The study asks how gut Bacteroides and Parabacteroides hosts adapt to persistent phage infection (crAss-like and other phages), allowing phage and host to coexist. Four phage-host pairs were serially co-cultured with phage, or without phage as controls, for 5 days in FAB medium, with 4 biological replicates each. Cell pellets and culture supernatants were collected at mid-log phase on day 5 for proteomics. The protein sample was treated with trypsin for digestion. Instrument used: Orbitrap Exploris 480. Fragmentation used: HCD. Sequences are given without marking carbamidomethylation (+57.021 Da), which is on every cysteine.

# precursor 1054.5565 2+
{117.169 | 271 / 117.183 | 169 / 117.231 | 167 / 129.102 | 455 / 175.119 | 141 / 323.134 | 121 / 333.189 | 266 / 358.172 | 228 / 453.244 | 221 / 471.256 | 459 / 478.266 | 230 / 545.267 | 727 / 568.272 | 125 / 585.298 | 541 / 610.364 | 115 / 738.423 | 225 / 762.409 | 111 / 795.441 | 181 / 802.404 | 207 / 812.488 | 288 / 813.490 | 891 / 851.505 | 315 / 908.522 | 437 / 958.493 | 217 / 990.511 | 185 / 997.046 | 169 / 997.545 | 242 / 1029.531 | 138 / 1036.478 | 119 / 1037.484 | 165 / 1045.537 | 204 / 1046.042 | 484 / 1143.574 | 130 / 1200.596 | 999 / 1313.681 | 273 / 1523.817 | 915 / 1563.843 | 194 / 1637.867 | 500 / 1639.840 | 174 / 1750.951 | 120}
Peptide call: DNKINPLIGNAGVSAVPDSAR [high, 99%]
Mods: none; Precursor error: -1.8 ppm; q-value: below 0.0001; Observed mass: 2107.098 Da
Labelled peaks: 175.119 = y1, 333.189 = y3, 358.172 = b3, 453.244 = b4-18, 471.256 = b4, 545.267 = y5, 568.272 = b5-17, 585.298 = b5, 762.409 = y16^2, 795.441 = b7, 802.404 = y8, 908.522 = b8, 958.493 = y10, 997.046 = y20^2, 997.545 = y20^2 isotope, 1029.531 = y11, 1046.042 = parent-17^2, 1143.574 = y12, 1200.596 = y13, 1313.681 = y14, 1523.817 = y16, 1563.843 = b16, 1637.867 = y17, 1750.951 = y18